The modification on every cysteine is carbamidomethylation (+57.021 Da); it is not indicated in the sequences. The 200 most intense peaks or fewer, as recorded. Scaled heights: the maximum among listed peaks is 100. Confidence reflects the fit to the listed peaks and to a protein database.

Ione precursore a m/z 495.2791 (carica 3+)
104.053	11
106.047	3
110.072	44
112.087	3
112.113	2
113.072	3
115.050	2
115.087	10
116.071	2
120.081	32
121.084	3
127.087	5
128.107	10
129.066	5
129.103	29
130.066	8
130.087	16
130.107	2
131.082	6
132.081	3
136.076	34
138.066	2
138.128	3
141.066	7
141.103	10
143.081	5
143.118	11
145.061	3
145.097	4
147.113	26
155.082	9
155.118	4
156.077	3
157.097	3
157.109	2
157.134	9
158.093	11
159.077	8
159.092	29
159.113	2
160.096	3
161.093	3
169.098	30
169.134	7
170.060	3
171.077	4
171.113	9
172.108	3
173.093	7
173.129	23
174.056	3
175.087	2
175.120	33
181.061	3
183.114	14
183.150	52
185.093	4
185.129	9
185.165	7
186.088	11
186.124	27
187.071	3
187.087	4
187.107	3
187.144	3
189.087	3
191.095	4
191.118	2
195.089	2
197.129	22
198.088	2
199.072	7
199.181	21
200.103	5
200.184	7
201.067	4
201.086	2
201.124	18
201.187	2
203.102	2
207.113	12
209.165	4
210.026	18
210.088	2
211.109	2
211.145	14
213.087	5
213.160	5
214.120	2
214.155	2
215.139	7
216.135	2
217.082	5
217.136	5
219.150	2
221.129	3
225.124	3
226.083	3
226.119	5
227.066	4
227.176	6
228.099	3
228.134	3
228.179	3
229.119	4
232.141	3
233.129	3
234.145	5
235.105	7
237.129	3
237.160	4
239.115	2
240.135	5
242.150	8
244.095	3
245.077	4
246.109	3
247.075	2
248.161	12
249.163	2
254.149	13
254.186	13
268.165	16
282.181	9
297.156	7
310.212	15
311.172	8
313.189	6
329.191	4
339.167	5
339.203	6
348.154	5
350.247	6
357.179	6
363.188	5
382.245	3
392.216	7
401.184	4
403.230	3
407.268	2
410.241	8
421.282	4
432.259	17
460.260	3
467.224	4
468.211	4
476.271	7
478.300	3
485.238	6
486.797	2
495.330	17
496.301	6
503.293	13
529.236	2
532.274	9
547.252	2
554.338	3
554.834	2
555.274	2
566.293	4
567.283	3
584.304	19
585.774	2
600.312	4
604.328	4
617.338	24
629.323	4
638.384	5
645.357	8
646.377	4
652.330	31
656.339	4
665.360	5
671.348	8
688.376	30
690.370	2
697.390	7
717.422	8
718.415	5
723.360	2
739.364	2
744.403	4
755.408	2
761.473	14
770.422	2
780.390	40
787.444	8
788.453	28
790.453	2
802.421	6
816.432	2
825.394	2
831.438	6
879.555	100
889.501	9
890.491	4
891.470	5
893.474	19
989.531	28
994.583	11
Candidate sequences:
- QGAVEVLVANAGVTR [fairly confident, 90%]
Theoretical neutral mass: 1482.8154 Da; Share of listed intensity explained: 13%; Backbone bonds with an ion: 9 of 14; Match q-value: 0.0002; Source protein: 3-oxoacyl-[acyl-carrier-protein] reductase (fabG12, A0ABY3Z9G3); Measured neutral mass: 1482.815 Da; Order taken from the database: Q1-G2, A3-E5, G12-T14
Assigned peaks: {"175.120": "y1 +R", "432.259": "y4 +GVT", "503.293": "y5 +A", "617.338": "y6 +N", "688.376": "y7 +A", "787.444": "y8 +V", "186.088": "b2 +QG", "485.238": "b5 +AVE", "584.304": "b6 +V", "697.390": "b7 +L", "157.109": "y1-18", "600.312": "y6-17", "671.348": "y7-17", "770.422": "y8-17", "239.115": "b3-18", "339.167": "b4-17", "467.224": "b5-18", "468.211": "b5-17", "566.293": "b6-18", "567.283": "b6-17", "158.093": "a2", "112.087": "imm R-17"}

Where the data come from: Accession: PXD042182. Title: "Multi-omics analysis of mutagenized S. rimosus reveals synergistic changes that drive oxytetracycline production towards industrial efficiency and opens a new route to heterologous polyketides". Sample source (organism): Streptomyces rimosus subsp. rimosus. The protein sample was treated with trypsin for digestion. Acquisition instrument: Q Exactive HF. These are deconvoluted peaks, so an ion of higher charge, the precursor included, can appear at its 1+ m/z.